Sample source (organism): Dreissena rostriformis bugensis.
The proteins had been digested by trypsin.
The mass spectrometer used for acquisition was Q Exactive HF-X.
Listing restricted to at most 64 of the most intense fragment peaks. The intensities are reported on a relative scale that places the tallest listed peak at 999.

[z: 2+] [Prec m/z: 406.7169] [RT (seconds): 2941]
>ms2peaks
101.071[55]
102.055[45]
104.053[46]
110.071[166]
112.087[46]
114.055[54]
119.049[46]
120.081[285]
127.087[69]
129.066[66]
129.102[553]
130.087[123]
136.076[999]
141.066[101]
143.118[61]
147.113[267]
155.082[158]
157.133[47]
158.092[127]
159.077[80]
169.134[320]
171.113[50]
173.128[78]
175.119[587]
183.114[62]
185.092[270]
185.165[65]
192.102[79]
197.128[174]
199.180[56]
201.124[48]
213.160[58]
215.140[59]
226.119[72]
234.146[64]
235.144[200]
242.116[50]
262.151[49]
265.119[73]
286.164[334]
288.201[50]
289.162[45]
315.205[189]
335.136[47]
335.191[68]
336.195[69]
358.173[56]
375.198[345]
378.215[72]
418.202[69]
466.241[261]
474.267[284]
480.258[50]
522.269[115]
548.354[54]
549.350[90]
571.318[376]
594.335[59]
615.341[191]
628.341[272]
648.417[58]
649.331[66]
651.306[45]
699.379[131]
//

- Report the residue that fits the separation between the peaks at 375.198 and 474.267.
  The gap equals 99.069 and corresponds to valine (V), which has a residue mass of 99.068.

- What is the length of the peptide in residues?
  It contains 8 residues.

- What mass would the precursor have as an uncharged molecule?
  811.419 Da = 2 × (m/z − 1.00728).

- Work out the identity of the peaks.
  - y1+ +R, 175.119
- y3+ +AE, 375.198
- y4+ +V, 474.267
- y5+ +P, 571.318
- y5++, 286.164
- y6+ +G, 628.341
- y7+ +A, 699.379
- b1+ +(ac)-A, 114.055
- b2+ +A, 185.092
- b3+ +G, 242.116
- y1-NH3+, 158.092
- y3-NH3+, 358.173
- internal-AGP, 226.119
- imm. E, 102.055
- imm. R-NH3, 112.087

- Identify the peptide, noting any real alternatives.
  (ac)-AAGPVAER
Confidence: confident

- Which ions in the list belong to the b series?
  b1, b2 and b3.

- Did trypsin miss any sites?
  The peptide contains none.

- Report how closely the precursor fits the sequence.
  Referenced to the computed m/z of 406.7167, the error is +0.5 ppm.

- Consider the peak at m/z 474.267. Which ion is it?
  The ion observed at m/z 474.267 is y4+. It represents the last 4 residues (VAER), charge 1+.